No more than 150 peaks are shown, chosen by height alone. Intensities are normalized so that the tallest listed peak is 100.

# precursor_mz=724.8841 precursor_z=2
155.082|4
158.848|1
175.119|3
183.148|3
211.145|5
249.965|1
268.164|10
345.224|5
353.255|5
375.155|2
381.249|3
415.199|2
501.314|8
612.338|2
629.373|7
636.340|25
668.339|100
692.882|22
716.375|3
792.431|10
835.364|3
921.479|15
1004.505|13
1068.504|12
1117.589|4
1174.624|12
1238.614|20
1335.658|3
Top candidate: LPGLM(+15.99)EYQGVGLR, near certain, 99%
Modified residues: oxidation on M5; Chemical formula: C64H105N17O19S; Calculated mass: 1447.7493 Da; Error: +3.0 ppm; Backbone bonds with an ion: 10 of 12; Measured neutral mass: 1447.754 Da; Order not fixed by the main ion series: G9-V10, G11-L12
Peak annotations: {"175.12": "y1+", "345.22": "y3+", "501.31": "y5+", "629.37": "y6+", "792.43": "y7+", "921.48": "y8+", "1068.50": "y9+", "1238.61": "y11+", "668.34": "y12++", "211.15": "b2+", "268.16": "b3+", "381.25": "b4+", "1174.62": "y11-CH4SO+", "636.34": "y12-CH4SO++", "183.15": "a2+", "353.26": "a4+", "692.88": "p-CH4SO++", "716.38": "p-NH3++", "155.08": "PG internal", "415.20": "PGLM(+15.99) internal"}

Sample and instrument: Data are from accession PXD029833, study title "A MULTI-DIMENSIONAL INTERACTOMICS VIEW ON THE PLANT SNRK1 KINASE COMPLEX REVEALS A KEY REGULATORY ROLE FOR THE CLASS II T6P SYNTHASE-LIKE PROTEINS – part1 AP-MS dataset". The sample originates from Arabidopsis thaliana. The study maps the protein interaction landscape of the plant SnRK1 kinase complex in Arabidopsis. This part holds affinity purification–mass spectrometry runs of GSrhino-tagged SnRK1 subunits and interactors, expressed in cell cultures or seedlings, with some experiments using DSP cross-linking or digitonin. Proteolysis was carried out with trypsin.